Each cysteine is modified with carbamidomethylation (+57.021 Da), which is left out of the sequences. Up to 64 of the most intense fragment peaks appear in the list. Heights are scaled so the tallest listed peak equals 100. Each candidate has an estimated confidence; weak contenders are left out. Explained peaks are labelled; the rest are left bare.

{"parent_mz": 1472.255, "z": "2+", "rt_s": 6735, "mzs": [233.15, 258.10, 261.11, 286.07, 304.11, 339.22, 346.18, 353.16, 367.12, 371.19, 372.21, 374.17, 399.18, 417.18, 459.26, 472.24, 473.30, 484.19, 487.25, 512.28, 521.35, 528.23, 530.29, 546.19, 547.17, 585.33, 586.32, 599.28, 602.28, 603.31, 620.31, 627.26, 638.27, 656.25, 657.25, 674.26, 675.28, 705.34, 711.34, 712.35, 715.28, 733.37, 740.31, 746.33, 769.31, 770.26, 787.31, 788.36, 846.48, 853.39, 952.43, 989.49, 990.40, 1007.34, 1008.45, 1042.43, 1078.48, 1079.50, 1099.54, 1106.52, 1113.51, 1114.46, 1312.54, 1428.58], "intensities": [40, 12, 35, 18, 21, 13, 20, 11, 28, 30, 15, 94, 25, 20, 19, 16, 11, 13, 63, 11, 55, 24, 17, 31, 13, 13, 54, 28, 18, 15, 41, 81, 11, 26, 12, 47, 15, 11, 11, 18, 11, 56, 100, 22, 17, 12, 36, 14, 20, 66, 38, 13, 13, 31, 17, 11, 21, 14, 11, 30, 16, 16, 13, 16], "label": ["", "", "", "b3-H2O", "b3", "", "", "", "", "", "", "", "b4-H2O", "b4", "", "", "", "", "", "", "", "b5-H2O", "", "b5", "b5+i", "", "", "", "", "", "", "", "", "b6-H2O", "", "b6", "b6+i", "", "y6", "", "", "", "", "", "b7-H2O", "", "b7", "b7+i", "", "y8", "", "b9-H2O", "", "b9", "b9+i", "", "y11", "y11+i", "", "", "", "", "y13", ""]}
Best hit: SDTLEQIYGIPMGILPHPAGAAPVSFVY
Assignment confidence: 0.90
Also possible: none
PTMs: none; Chemical formula: C137H207N31O39S; Theoretical neutral mass: 2942.4888 Da; Explained intensity: 30%; Backbone bonds with an ion: 10 of 27; Precursor neutral mass: 2942.495 Da; Residues the ladder does not order: S1-T3, Y8-G9, I10-L15, P16-H17, P18-G20, P23-Y28

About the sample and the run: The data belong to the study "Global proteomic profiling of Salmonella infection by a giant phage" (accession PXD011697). The sample originates from Salmonella phage SPN3US. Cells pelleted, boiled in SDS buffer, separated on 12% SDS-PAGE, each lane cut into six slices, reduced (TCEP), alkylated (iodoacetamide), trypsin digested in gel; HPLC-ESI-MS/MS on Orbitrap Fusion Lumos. Conditions of this sample: material: cells; medium: M9CA medium with glucose. Proteolysis was carried out with trypsin. Spectra were acquired on Orbitrap Fusion Lumos. Fragment tolerance: 0.5 m/z.